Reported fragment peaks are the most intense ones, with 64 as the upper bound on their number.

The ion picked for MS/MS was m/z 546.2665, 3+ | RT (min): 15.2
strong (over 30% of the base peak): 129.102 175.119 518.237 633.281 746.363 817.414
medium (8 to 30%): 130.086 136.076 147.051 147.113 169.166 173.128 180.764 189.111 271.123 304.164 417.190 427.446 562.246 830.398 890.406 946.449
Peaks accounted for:
y1: 175.12
y2: 304.16
y4: 562.25
y5: 633.28
y6: 746.36
y7: 817.41
y8: 946.45
Shortlist:
1. KESSMKEALAEEER (prob. 99%)
PTMs: none | Chemical formula: C66H113N19O27S | Error: +0.2 ppm | Bond coverage: 7 of 13 | Residues whose order the peaks leave open: K1-K6

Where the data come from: Proteins were subjected to digestion with trypsin. MS used: Q Exactive HF.